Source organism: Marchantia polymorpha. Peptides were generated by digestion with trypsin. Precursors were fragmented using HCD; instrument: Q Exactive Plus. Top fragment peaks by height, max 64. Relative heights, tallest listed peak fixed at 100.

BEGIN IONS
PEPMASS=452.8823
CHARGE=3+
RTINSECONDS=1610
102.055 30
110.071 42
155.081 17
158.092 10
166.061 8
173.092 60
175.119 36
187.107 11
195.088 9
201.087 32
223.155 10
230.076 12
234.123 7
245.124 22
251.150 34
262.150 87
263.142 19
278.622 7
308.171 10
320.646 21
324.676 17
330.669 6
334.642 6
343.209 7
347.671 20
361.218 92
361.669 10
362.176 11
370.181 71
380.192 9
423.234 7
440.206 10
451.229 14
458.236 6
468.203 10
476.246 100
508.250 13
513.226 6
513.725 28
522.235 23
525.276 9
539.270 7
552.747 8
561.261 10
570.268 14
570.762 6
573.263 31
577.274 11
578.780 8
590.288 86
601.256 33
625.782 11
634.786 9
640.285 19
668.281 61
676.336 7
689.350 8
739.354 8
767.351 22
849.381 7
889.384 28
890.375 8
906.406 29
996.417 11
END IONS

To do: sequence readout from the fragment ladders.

Neutral precursor mass: 1355.625 Da, from m/z 452.8823 at charge 3+.

Take water plus a proton (19.018) as the start and read the y series from the C-terminus:
y1 175.119: +156.101 = R
y2 262.150: +87.031 = S
y3 361.218: +99.068 = V
y4 476.246: +115.028 = D
y5 590.288: +114.042 = N
y6 689.350: +99.062 = V
y7 849.381: +160.031 = C(+57.02)
y8 906.406: +57.025 = G
From the last y ion up to MH+: 450.23 = an unread stretch

Stepping through the b ions from the N-terminus, beginning from a proton (1.007):
b2 201.087: +200.080 = a gap (could be A + E, in either order)
b4 451.229: +250.142 = a gap (could be H + L/I, in either order)
b5 508.250: +57.021 = G
b6 668.281: +160.031 = C(+57.02)
b7 767.351: +99.070 = V
b9 996.417: +229.066 = a gap (could be D + N, in either order)
Subtracting water and the last b ion from MH+: 342.20 = an unread stretch

Putting the steps together: <200.080><250.142>GC[+57.0215]VNDVSR. This is not a full sequence.

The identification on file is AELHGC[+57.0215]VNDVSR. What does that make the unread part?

The gap of 200.080 is AE, calculated 200.080.
The gap of 250.142 is LH, calculated 250.143.
The peptide's calculated mass is 1355.625 Da.

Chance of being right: 99%
Peak labels:
E immonium 102.06
H immonium 110.07
y1-NH3 158.09
a2 173.09
y1 175.12
int. VS 187.11
int. HG 195.09
b2 201.09
int. LH-CO 223.16
int. ND 230.08
y2-NH3 245.12
int. LH 251.15
y2 262.15
int. LHG 308.17
b6++ 334.64
y3-H2O 343.21
y3 361.22
int. ELH 380.19
a4 423.23
b4 451.23
y4-H2O 458.24
int. LHGC[+57.0215] 468.20
y4 476.25
b5 508.25
y9-H2O++ 513.23
y9-NH3++ 513.73
y9++ 522.24
y10-NH3++ 570.27
y5-NH3 573.26
y10++ 578.78
y5 590.29
y11-NH3++ 634.79
a6 640.29
b6 668.28
y6 689.35
a7 739.35
b7 767.35
y7 849.38
y8-NH3 889.38
y8 906.41
b9 996.42